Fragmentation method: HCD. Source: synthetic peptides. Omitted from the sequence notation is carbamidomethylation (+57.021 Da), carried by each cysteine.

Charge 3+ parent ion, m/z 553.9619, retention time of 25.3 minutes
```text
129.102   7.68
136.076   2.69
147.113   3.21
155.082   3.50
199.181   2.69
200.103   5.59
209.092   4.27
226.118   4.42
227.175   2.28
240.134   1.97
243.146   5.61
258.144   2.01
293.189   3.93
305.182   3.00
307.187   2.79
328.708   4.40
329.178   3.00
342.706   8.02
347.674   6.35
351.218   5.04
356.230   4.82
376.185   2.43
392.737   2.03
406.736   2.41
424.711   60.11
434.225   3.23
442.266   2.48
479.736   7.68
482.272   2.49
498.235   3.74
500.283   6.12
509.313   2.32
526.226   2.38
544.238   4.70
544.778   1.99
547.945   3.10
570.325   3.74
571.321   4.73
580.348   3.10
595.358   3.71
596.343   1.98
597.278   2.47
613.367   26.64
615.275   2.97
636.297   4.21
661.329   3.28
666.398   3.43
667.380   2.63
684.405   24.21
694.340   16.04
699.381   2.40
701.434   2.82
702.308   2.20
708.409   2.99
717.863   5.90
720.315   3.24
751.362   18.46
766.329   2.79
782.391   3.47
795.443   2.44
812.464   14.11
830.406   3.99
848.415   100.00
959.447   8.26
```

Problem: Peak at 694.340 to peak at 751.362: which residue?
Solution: The residue mass of glycine (G) is 57.021, which matches the gap of 57.022.

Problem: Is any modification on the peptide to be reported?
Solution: Modifications to report: none.

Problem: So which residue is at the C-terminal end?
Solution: Lysine, i.e. K.

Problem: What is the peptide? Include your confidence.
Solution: NKIGSLAQPGPYEASK - high

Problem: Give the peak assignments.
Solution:
147.113	y1+
305.182	y3+
434.225	y4+
694.340	y6+
347.674	y6++
751.362	y7+
376.185	y7++
848.415	y8+
424.711	y8++
243.146	b2+
356.230	b3+
500.283	b5+
613.367	b6+
307.187	b6++
684.405	b7+
342.706	b7++
812.464	b8+
406.736	b8++
129.102	y1-H2O+
830.406	y8-H2O+
959.447	y9-NH3+
479.736	y9-H2O++
226.118	b2-NH3+
482.272	b5-H2O+
595.358	b6-H2O+
596.343	b6-NH3+
666.398	b7-H2O+
667.380	b7-NH3+
795.443	b8-NH3+
155.082	internal-PG
200.103	internal-AQ
240.134	internal-IGS-H2O
258.144	internal-IGS
544.238	internal-PGPYE
615.275	internal-PGPYEA
136.076	immonium Y

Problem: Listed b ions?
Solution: b2, b3, b5, b6, b7 and b8.

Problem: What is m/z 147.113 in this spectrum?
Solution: The peak at m/z 147.113 is y1+: the last residue (K), charge 1+.

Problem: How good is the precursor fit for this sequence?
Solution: The theoretical m/z is 553.9615, which gives an error of +0.7 ppm.

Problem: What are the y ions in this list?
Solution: y1, y3, y4, y6, y7 and y8.